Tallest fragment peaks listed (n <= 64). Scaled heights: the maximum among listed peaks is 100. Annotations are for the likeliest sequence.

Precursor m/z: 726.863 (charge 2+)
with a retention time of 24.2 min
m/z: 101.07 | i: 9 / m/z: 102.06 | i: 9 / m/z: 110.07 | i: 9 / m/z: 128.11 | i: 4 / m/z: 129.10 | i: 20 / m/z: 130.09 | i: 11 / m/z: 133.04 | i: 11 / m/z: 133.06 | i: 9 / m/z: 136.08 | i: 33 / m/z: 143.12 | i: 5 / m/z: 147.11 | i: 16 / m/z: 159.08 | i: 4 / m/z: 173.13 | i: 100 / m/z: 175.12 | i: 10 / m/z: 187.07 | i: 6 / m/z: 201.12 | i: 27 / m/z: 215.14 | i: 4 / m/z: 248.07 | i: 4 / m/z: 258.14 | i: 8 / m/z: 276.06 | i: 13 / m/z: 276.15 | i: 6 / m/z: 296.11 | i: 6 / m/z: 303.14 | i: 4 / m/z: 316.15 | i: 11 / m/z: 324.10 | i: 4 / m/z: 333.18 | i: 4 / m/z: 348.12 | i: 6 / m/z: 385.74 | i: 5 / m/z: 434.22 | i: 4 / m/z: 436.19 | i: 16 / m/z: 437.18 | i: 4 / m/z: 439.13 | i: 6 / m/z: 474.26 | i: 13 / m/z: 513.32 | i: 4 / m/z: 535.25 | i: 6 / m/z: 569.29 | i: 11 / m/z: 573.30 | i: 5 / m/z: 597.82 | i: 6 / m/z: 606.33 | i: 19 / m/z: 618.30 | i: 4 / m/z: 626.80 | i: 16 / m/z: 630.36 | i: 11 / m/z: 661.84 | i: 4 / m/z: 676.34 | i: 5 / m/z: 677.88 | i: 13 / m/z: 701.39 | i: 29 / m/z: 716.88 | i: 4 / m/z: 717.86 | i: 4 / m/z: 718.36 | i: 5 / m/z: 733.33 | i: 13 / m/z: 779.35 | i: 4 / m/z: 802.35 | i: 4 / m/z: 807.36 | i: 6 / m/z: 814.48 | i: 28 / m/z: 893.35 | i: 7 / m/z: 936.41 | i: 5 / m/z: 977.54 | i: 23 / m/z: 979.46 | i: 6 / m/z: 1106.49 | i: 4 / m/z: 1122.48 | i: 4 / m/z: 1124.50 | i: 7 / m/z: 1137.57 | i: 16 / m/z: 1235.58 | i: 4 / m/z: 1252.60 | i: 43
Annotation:
y(1)+	147.11
y(2)+	276.15
y(4)+	474.26
y(5)+	630.36
y(6)+	701.39
y(7)+	814.48
y(8)+	977.54
y(9)+	1137.57
y(9)++	569.29
y(10)+	1252.60
y(10)++	626.80
y(11)++	676.34
b(2)+	201.12
b(3)+	316.15
b(8)+	979.46
y(1)-H2O+	129.10
y(1)-NH3+	130.09
y(2)-H2O+	258.14
y(10)-NH3+	1235.58
a(2)+	173.13
prec-H2O++	717.86
int(DC[Carbamidomethyl]-CO)	248.07
int(DC[Carbamidomethyl])	276.06
int(C[Carbamidomethyl]Y-CO)	296.11
int(C[Carbamidomethyl]Y)	324.10
int(C[Carbamidomethyl]YI)	437.18
int(DC[Carbamidomethyl]Y)	439.13
imm E	102.06
imm C(cam)	133.04
imm Y	136.08
prec-H2O++ isotope	718.36
Top candidate: TVDC[Carbamidomethyl]YIARPTEK 0.99
Modified residues: carbamidomethylation on C4 | Formula: C62H101N17O21S | Calculated mass: 1451.7079 Da | Bond coverage: 10 of 11 | Precursor neutral mass: 1451.711 Da | Cleavage: one end was not made by the enzyme

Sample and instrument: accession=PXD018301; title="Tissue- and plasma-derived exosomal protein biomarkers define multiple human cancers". The study covers Homo sapiens and Mus musculus. Sample details: strain: 4T1 (breast cancer cell line); material: exosomes from cell culture supernatant; extract: sequential ultracentrifugation, tryptic digest. Proteins were digested with trypsin. MS2 fragmentation method: HCD.